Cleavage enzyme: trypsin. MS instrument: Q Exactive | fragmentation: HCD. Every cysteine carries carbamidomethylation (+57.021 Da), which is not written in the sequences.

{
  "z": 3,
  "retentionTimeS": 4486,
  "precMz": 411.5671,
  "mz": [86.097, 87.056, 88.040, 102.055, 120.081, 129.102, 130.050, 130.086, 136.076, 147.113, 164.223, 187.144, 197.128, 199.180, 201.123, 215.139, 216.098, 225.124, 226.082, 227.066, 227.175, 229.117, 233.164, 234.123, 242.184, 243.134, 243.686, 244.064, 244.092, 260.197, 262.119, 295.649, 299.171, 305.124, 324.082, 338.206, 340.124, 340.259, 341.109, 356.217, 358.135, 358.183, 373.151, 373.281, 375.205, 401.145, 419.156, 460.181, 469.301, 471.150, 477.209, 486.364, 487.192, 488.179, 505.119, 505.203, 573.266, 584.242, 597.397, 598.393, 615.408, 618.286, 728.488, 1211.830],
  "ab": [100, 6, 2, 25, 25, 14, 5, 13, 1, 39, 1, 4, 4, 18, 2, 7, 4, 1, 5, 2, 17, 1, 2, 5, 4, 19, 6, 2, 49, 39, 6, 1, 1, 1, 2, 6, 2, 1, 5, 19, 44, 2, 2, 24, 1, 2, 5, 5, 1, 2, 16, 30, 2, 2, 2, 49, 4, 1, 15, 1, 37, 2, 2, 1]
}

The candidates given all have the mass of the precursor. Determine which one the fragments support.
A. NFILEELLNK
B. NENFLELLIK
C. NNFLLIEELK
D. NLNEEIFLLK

Answer: B
b and y ions matched to peaks: 3 for A, 12 for B, 2 for C and 4 for D.

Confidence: high
Assigned peaks:
86.097 immonium L/I
87.056 a1
102.055 immonium E
120.081 immonium F
129.102 y1-H2O
130.086 y1-NH3
147.113 y1
187.144 y3 2+
199.180 int(LL-CO)
215.139 int(LE-CO)
216.098 a2
225.124 int(LE-H2O)
226.082 b2-H2O
227.066 b2-NH3
227.175 int(LL)
234.123 int(NF-CO)
242.184 y2-H2O
243.134 int(LE)
243.686 y4 2+
244.092 b2
260.197 y2
262.119 int(NF)
338.206 int(LEL-H2O)
340.124 b3-H2O
340.259 int(LLI)
341.109 b3-NH3
356.217 int(LEL)
358.135 b3
373.281 y3
375.205 int(NFL)
469.301 int(LELL)
477.209 a4
486.364 y4
487.192 b4-H2O
488.179 b4-NH3
505.203 b4
597.397 y5-H2O
615.408 y5
618.286 b5
728.488 y6